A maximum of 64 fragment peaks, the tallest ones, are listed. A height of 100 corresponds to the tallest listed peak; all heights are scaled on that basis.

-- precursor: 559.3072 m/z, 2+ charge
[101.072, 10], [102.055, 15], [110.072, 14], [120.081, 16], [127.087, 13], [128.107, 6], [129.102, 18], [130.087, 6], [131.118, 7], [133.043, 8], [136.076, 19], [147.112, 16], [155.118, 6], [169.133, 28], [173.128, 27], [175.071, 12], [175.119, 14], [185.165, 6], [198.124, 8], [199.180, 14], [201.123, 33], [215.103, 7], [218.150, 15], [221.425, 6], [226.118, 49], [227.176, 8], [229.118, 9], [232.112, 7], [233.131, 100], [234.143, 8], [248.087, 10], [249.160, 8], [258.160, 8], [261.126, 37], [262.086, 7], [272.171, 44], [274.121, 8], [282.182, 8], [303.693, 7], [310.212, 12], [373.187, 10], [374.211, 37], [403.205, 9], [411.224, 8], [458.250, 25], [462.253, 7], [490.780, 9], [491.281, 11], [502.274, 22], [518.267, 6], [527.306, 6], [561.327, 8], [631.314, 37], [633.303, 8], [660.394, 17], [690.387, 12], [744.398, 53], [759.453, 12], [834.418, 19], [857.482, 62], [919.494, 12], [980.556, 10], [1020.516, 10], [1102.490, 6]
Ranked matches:
1. M(ox)ILLEVNNR - near certain, 99%
PTMs: oxidation on M1 | Molecular formula: C47H84N14O15S | Error: +3.3 ppm | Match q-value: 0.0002 | Taxon: Homo sapiens | Precursor neutral mass: 1116.600 Da
Peak annotations: y1 +R 175.119, y3 +NN 403.205, y4 +V 502.274, y5 +E 631.314, y6 +L 744.398, y7 +L 857.482, b2 +M(ox)I 261.126, b3 +L 374.211, b3-CH4SO 310.212, a2 233.131, p-CH4SO²⁺ 527.306, imm(E) 102.055

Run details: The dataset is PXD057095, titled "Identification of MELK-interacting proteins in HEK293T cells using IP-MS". Species of origin: Homo sapiens. Conditions of this sample: strain: HEK293T; material: cell lysate; extract: anti-FLAG immunoprecipitate, 3×FLAG peptide eluate; time: 48 h after transfection. Peptides were produced with trypsin as the protease. Data were collected with HCD fragmentation on Q Exactive HF.